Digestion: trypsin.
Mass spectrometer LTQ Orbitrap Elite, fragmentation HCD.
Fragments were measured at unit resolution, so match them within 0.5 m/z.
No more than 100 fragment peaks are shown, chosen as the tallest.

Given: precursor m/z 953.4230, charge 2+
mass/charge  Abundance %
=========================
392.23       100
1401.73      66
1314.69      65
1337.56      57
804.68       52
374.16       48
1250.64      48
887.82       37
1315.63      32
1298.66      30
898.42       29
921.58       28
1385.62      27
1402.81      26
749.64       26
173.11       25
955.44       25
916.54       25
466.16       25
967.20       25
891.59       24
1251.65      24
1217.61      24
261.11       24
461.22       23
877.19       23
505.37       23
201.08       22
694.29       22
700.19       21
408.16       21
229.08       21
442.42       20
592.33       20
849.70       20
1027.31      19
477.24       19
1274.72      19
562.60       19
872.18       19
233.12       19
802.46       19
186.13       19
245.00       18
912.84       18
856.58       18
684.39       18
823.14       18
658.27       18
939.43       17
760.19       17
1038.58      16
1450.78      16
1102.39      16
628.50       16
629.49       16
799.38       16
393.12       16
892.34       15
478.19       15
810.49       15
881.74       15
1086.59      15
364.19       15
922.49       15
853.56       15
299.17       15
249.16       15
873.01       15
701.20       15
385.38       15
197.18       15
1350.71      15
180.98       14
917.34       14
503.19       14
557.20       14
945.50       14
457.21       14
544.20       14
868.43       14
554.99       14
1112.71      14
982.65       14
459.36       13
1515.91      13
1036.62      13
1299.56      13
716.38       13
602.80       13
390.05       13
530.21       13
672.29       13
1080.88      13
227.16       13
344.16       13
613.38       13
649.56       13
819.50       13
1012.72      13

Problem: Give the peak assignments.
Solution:
392.23 → b3
1401.73 → y13
1314.69 → y12
804.68 → b7
374.16 → b3-H2O
887.82 → y16++
1315.63 → y12 M+1
898.42 → y8
1402.81 → y13 M+1
955.44 → y9
466.16 → y4
1217.61 → y11
505.37 → b4
201.08 → a2
700.19 → y6
229.08 → b2
592.33 → b5
477.24 → a4
1102.39 → y10
393.12 → b3 M+1
364.19 → a3
613.38 → y5

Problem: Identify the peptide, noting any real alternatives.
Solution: MPYISPDFGPTSFGM[Oxidation]DK
Posterior probability: 99%
Alternative assignments: nothing close

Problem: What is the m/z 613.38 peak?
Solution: You are looking at y5 at m/z 613.38, which corresponds to the last 5 residues (FGMDK), charge 1+.

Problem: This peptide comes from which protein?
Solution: Porin (DVU_0799, Q72DY0, Nitratidesulfovibrio vulgaris), residues 324 to 340.

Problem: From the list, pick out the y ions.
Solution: y4, y5, y6, y8, y9, y10, y11, y12, y13 and y16.